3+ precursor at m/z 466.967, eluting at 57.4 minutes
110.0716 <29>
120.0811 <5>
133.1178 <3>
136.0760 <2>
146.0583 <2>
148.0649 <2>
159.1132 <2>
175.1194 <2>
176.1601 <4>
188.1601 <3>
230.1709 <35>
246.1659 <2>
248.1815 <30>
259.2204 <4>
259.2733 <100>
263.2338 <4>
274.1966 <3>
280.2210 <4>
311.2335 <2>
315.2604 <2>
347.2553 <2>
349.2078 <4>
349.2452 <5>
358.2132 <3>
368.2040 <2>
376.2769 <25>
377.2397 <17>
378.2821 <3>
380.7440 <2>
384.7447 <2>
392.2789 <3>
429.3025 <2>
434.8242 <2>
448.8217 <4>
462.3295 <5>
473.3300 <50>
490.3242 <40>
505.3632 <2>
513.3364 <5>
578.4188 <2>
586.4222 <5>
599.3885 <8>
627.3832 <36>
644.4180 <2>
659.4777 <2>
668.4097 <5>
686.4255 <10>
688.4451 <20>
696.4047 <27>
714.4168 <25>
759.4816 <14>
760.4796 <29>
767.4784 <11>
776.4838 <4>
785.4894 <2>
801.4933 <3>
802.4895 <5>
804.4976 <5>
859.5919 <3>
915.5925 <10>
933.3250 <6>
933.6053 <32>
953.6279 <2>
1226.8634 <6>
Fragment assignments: 376.2769 -> y1 +K(+229.16), 473.3300 -> y2 +P, 377.2397 -> b1 +(+229.16)-F, 490.3242 -> b2 +I, 627.3832 -> b3 +H, 714.4168 -> b4 +S, 696.4047 -> b4-H2O, 349.2452 -> a1, 462.3295 -> a2, 599.3885 -> a3, 686.4255 -> a4, 110.0716 -> immonium H, 120.0811 -> immonium F, 230.1709 -> whole tag
Peptide candidates:
#1 (+229.16)-FIHSVLPK(+229.16) [near certain]
Mods: a TMT 6/10/11-plex tag on the N-terminus and a TMT 6/10/11-plex tag on K8; Calculated mass: 1397.8801 Da; Backbone bonds with an ion: 6 of 7; From protein: Ribulose-phosphate 3-epimerase (rpe, O34557); Measured neutral mass: 1397.879 Da; Order taken from the database: V5-L6

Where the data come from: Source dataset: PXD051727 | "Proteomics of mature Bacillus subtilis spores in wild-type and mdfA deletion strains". The material is from Bacillus subtilis PY79. Sample conditions: strain: PY79; material: mature spores; extract: high pH reversed-phase peptide fraction; fraction: 8. For digestion, trypsin was used. What were the spectra measured on? Orbitrap Fusion.